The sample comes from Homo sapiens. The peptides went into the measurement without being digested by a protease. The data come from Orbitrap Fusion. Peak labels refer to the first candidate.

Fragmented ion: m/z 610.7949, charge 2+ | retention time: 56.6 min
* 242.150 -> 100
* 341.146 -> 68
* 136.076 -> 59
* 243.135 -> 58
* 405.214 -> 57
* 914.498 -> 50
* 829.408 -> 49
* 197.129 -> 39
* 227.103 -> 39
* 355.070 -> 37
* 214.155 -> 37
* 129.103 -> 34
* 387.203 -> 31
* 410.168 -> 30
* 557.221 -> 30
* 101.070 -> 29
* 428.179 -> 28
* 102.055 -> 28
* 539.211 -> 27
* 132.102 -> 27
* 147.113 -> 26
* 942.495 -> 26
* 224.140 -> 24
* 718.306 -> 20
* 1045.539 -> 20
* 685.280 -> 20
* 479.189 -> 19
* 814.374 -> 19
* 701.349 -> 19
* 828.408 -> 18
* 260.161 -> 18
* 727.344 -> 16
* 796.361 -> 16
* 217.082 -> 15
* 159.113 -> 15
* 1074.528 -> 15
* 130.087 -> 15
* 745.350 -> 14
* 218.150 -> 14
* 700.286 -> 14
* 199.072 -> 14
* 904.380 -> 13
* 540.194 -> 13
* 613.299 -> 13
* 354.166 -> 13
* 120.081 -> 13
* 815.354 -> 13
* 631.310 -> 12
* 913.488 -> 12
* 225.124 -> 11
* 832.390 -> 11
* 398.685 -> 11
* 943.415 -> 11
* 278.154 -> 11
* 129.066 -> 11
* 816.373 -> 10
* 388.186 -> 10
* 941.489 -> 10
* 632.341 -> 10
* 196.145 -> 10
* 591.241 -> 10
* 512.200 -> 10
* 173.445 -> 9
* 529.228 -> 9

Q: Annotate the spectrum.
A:
y(1) 132.102
y(2) 260.161
y(7) 816.373
b(2) 242.150
b(3) 405.214
b(5) 631.310
b(6) 745.350
b(7) 832.390
y(2)-17 243.135
b(2)-18 224.140
b(2)-17 225.124
b(3)-18 387.203
b(3)-17 388.186
b(5)-18 613.299
b(6)-18 727.344
b(7)-18 814.374
b(7)-17 815.354
b(8)-18 943.415
a(1) 101.070
a(2) 214.155
int(SE-18) 199.072
int(SE) 217.082
int(PE) 227.103
int(PEN) 341.146
int(PENS) 428.179
int(PENSE) 557.221
int(PENSEQ) 685.280
imm E 102.055
imm Y 136.076

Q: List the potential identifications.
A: QLYPENSEQL
How sure: 0.99

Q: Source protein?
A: 18S rRNA (guanine-N(7))-methyltransferase (BUD23, O43709), residues 162 to 171.

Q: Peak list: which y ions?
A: y1, y2 and y7.

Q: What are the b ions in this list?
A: b2, b3, b5, b6 and b7.